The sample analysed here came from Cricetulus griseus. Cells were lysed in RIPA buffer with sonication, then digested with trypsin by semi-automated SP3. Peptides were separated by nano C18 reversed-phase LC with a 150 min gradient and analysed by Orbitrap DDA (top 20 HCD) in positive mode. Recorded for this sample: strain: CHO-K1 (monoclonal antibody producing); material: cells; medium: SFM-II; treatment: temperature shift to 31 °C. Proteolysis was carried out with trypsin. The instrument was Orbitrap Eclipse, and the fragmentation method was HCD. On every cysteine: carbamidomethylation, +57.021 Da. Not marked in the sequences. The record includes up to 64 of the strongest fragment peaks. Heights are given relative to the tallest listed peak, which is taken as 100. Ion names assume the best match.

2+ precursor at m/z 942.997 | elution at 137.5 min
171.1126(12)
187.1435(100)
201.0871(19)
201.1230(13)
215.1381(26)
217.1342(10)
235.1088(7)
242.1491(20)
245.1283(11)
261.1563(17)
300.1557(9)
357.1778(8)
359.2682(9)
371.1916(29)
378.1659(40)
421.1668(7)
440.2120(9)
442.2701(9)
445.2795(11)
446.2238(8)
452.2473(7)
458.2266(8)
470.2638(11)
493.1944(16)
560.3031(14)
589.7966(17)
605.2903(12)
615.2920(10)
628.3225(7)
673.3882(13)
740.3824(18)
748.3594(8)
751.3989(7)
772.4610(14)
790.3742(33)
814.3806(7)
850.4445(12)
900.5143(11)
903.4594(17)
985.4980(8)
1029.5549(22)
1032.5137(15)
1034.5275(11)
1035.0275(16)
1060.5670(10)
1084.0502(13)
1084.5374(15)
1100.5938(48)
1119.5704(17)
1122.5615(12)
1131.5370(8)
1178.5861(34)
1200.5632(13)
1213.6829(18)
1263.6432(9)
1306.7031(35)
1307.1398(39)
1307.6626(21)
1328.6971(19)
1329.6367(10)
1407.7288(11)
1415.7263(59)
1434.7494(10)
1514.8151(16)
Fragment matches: y_2 at 261.1563, y_4 at 445.2795, y_5 at 560.3031, y_6 at 673.3882, y_7 at 772.4610, y_8 at 900.5143, y_9 at 1029.5549, y_10 at 1100.5938, y_11 at 1213.6829, y_12 at 1328.6971, y_13 at 1415.7263, y_14 at 1514.8151, b_2 at 171.1126, b_3 at 242.1491, b_4 at 371.1916, b_5 at 470.2638, b_10 at 985.4980, b_5-18 at 452.2473, b_13-18 at 1307.6626, internal-AEV at 300.1557, internal-EQV at 357.1778
Potential peptides:
1. GLAEVSDIAEQVLDAINK (prob. 0.99)
Modifications: none
Chemical formula: C81H137N21O30
Cleavages seen: 14 of 17
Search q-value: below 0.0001
Order taken from the database: G1-L2, A15-I16, N17-K18